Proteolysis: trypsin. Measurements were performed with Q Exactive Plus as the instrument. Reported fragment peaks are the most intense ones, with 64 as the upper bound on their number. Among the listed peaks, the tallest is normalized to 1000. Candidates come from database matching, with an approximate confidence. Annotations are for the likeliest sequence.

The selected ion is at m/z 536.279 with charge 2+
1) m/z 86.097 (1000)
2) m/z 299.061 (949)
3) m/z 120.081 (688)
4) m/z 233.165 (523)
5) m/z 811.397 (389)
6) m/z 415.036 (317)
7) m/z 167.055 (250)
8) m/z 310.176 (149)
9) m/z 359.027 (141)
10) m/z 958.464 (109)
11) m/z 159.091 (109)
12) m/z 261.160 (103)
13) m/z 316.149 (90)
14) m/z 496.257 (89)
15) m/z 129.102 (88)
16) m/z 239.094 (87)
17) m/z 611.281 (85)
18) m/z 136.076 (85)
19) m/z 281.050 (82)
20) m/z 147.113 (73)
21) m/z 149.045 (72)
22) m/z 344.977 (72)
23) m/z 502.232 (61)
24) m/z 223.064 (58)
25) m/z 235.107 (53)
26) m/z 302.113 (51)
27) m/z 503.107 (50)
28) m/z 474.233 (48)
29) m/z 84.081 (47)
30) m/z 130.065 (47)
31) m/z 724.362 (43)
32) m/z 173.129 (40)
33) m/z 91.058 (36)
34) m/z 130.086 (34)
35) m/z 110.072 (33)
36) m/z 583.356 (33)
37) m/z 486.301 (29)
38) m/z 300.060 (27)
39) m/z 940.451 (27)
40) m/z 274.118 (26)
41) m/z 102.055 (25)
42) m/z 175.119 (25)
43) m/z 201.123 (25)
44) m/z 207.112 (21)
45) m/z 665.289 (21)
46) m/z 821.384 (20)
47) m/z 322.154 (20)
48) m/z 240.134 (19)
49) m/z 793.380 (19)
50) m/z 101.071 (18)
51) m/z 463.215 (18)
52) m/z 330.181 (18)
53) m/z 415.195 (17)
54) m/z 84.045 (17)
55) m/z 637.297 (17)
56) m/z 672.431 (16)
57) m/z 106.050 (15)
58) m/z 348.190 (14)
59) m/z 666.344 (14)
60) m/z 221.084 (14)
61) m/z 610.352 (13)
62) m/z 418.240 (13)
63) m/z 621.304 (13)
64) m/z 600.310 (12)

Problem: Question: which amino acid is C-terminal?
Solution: Lysine [K].

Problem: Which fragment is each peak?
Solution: 147.11 (y1), 310.18 (y2), 496.26 (y3), 611.28 (y4), 724.36 (y5), 811.40 (y6), 958.46 (y7), 261.16 (b2), 348.19 (b3), 129.10 (y1-H2O), 130.09 (y1-NH3), 793.38 (y6-H2O), 940.45 (y7-H2O), 330.18 (b3-H2O), 233.17 (a2), 173.13 (internal SI-CO), 201.12 (internal SI), 207.11 (internal FS-CO), 235.11 (internal FS), 274.12 (internal DW-CO), 302.11 (internal DW), 316.15 (internal SID), 415.20 (internal IDW), 463.22 (internal FSID), 502.23 (internal SIDW), 84.08 (Imm-K-NH3), 86.10 (Imm-L/I), 120.08 (Imm-F), 136.08 (Imm-Y), 159.09 (Imm-W)

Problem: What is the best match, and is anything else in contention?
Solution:
1. LFSIDWYK | 0.99